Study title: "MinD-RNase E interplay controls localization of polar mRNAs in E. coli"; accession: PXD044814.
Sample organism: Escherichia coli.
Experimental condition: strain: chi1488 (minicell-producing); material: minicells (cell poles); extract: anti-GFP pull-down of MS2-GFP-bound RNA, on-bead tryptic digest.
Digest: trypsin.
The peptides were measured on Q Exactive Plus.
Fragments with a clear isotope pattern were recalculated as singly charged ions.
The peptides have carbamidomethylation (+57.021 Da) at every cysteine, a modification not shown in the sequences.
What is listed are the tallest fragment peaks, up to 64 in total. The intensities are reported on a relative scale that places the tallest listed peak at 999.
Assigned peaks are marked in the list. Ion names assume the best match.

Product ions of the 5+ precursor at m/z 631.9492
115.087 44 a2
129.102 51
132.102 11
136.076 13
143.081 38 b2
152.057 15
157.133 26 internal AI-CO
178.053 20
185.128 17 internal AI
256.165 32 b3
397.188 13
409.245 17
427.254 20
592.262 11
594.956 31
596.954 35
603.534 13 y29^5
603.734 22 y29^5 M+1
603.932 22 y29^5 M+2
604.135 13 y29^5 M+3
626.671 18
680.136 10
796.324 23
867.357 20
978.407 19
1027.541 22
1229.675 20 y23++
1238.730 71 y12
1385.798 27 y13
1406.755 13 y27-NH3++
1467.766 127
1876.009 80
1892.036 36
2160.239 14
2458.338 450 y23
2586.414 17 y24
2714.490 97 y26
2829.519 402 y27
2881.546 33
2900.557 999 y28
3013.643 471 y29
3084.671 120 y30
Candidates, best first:
- AAIADGAKPSDLNRPGHVFPLRAQAGGVLTR, probability 0.90
Modifications: none | Share of listed intensity explained: 82% | Source protein: 3,4-dihydroxy-2-butanone 4-phosphate synthase (ribB, P0A7J1) | Protein positions: 120-150 | Species: Escherichia coli | Measured neutral mass: 3154.710 Da | Residues whose order the peaks leave open: G6-A7, P9-V18, P20-R31